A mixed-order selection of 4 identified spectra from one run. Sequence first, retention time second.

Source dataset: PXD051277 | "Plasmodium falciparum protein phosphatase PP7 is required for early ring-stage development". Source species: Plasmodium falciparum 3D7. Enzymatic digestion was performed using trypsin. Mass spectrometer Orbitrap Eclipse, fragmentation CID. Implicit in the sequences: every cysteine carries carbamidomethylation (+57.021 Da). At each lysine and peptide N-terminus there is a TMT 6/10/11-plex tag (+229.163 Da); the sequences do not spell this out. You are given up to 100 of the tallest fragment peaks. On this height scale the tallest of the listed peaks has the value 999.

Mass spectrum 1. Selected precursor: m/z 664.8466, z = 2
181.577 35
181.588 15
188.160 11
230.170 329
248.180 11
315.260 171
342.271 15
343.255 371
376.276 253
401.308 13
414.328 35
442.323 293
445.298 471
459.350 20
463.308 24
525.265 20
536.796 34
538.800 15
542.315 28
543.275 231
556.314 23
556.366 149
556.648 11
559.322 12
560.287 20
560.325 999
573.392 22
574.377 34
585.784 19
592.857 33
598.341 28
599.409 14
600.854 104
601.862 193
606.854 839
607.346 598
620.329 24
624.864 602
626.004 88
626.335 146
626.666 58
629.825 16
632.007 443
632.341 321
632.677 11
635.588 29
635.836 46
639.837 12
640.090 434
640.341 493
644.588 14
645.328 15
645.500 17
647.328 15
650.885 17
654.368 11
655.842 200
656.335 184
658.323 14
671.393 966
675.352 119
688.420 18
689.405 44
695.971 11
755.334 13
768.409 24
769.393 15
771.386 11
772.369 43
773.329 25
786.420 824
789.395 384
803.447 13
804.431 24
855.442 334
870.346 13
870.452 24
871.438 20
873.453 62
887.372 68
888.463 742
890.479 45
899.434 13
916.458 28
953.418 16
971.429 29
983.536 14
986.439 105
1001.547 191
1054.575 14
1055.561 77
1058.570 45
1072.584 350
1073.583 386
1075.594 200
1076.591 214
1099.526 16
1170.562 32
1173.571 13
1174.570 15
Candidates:
1. IVNDDS(+79.97)K (very strong)
Peak annotations:
230.170  whole tag
315.260  a(1)
343.255  b(1)
376.276  y(1)
414.328  a(2)
442.323  b(2)
445.298  y(2)-H3PO4
525.265  y(2)-H2O
543.275  y(2)
556.366  b(3)
560.325  y(3)-H3PO4
654.368  b(4)-NH3
655.842  precursor-H2O++
656.335  precursor-NH3++
671.393  b(4)
675.352  y(4)-H3PO4
768.409  b(5)-H2O
769.393  b(5)-NH3
773.329  y(4)
786.420  b(5)
789.395  y(5)-H3PO4
855.442  b(6)-H3PO4
870.346  y(5)-NH3
887.372  y(5)
888.463  y(6)-H3PO4
953.418  b(6)
986.439  y(6)
Eluted at 50.9 min

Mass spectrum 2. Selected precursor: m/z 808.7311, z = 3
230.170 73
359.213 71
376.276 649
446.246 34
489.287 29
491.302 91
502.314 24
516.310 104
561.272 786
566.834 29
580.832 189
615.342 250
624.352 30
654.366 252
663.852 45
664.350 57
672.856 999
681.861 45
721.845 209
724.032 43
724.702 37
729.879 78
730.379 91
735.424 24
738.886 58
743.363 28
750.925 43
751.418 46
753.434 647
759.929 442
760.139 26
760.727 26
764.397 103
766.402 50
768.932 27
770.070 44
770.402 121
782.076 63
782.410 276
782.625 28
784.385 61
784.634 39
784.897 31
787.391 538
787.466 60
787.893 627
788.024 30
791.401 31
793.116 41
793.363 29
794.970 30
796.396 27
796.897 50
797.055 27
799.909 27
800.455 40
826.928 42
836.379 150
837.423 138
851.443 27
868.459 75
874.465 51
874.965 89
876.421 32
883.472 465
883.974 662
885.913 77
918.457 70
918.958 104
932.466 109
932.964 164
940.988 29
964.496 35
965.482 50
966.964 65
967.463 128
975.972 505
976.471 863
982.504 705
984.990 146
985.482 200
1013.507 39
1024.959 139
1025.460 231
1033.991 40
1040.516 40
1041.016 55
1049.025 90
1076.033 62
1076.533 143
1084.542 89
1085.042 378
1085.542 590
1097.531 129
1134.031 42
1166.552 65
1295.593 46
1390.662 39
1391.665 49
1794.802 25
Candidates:
1. ESDIKES(+79.97)DNDVYDK (very strong)
Peak annotations:
230.170  whole tag
359.213  b(1)
376.276  y(1)
446.246  b(2)
491.302  y(2)
516.310  b(5)++
561.272  b(3)
580.832  b(6)++
615.342  b(7)-H3PO4++
654.366  y(3)
672.856  b(8)-H3PO4++
721.845  b(8)++
729.879  b(9)-H3PO4++
730.379  b(9)-H3PO4++ isotope
735.424  y(4)-H2O
753.434  y(4)
787.391  b(10)-H3PO4++
787.893  b(10)-H3PO4++ isotope
826.928  y(10)-H3PO4++
836.379  b(10)++
851.443  y(5)-NH3
868.459  y(5)
883.472  y(11)-H3PO4++
883.974  y(11)-H3PO4++ isotope
885.913  b(11)++
918.457  b(12)-H3PO4++
918.958  b(12)-H3PO4++ isotope
932.466  y(11)++
932.964  y(11)++ isotope
940.988  y(12)-H3PO4++
964.496  y(6)-H2O
965.482  y(6)-NH3
975.972  b(13)-H3PO4++
976.471  b(13)-H3PO4++ isotope
982.504  y(6)
1024.959  b(13)++
1025.460  b(13)++ isotope
1097.531  y(7)
1166.552  y(8)-H3PO4
1295.593  y(9)-H3PO4
Eluted at 61.9 min

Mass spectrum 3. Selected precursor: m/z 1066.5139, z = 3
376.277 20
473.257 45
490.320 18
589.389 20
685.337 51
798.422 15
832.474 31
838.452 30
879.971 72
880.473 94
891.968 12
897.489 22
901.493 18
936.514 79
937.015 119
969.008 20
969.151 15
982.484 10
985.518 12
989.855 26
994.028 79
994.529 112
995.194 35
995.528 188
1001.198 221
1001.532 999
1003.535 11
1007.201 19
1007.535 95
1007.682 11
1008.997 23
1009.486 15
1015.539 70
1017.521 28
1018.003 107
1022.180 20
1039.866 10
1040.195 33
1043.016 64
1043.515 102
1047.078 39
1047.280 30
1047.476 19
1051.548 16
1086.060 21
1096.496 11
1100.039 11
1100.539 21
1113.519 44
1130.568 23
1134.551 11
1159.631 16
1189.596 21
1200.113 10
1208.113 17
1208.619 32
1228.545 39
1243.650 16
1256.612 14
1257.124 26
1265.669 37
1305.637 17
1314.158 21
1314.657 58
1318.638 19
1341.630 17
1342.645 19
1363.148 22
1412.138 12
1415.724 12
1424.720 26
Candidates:
1. NEPDIVYEEKT(+79.97)IDNS(+79.97)NEVNK (very strong)
Peak annotations:
376.277  y(1)
473.257  b(2)
490.320  y(2)
589.389  y(3)
685.337  b(4)
798.422  b(5)
832.474  y(5)
838.452  b(10)++
879.971  b(11)-H3PO4++
880.473  b(11)-H3PO4++ isotope
897.489  b(6)
901.493  y(6)-H3PO4
936.514  b(12)-H3PO4++
937.015  b(12)-H3PO4++ isotope
994.028  b(13)-H3PO4++
994.529  b(13)-H3PO4++ isotope
1015.539  y(7)-H3PO4
1043.016  b(13)++
1043.515  b(13)++ isotope
1096.496  y(7)-NH3
1100.039  b(14)++
1100.539  b(14)++ isotope
1113.519  y(7)
1130.568  y(8)-H3PO4
1134.551  b(15)-H3PO4++
1189.596  b(8)
1208.113  y(16)-H3PO4++
1208.619  y(16)-H3PO4++ isotope
1228.545  y(8)
1243.650  y(9)-H3PO4
1305.637  b(18)-H3PO4++
1314.158  y(18)-H3PO4++
1314.657  y(18)-H3PO4++ isotope
1318.638  b(9)
1341.630  y(9)
1342.645  y(9) isotope
1363.148  y(18)++
Eluted at 90.4 min

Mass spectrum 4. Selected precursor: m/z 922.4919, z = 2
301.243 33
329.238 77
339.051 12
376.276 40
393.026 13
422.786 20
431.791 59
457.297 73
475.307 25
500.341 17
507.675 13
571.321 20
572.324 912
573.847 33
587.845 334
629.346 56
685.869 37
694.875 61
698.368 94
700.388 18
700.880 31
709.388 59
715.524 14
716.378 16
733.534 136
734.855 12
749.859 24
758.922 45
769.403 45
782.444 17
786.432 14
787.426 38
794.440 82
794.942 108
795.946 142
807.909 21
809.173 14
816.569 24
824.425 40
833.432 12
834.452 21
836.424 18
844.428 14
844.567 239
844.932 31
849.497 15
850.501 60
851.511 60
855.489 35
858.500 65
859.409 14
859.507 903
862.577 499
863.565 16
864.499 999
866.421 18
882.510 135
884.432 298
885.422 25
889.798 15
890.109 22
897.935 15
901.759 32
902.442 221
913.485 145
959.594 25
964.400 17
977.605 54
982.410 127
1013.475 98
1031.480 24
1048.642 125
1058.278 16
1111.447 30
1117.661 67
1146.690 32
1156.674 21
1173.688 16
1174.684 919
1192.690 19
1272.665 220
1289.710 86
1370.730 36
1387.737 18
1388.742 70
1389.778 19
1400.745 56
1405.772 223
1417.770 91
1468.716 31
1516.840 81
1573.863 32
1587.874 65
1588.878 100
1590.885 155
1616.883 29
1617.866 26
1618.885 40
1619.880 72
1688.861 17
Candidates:
1. VQDGS(+79.97)ADEKK (very strong)
Peak annotations:
301.243  a(1)
329.238  b(1)
376.276  y(1)
457.297  b(2)
572.324  b(3)
587.845  y(7)-H3PO4++
629.346  b(4)
685.869  b(9)-H3PO4++
698.368  b(5)-H3PO4
709.388  y(9)-H3PO4++
715.524  y(2)-H2O
733.534  y(2)
734.855  b(9)++
749.859  y(9)-NH3++
769.403  b(6)-H3PO4
844.567  y(3)-H2O
862.577  y(3)
884.432  b(7)-H3PO4
913.485  precursor-H2O++
959.594  y(4)-H2O
964.400  b(7)-H2O
977.605  y(4)
982.410  b(7)
1013.475  b(8)-H3PO4
1048.642  y(5)
1111.447  b(8)
1117.661  y(6)-H3PO4
1174.684  y(7)-H3PO4
1272.665  y(7)
1289.710  y(8)-H3PO4
1370.730  b(9)-H3PO4
1417.770  y(9)-H3PO4
1468.716  b(9)
Eluted at 38.0 min